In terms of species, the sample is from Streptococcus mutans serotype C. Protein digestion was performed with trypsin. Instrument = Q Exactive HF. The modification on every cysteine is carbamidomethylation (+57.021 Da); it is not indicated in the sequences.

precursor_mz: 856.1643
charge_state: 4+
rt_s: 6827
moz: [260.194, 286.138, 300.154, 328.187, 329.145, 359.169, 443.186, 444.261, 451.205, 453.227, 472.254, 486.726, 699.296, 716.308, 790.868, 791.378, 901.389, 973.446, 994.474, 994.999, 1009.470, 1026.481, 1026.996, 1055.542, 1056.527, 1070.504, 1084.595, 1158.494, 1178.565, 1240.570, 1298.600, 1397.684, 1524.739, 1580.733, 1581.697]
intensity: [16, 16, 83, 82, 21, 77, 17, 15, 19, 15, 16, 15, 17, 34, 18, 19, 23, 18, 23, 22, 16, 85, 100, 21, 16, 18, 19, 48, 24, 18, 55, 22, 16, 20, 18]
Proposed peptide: NSSQDAINAAADVLPNFLGGSADLAHSNM[+15.9949]TYIK
Assignment confidence: 60%
Other contenders: anything else, probability 40%
Precursor neutral mass: 3420.628 Da
Annotated peaks: 260.19 (y2) | 286.14 (int ADV) | 300.15 (int DAI) | 328.19 (int DVL) | 329.15 (int AAAD) | 359.17 (int PNF) | 472.25 (int LPNF) | 699.30 (b7-NH3) | 716.31 (b7) | 790.87 (y15++) | 901.39 (b9) | 1009.47 (y8) | 1026.48 (y19++) | 1158.49 (b12) | 1580.73 (y15) | 1581.70 (b31++)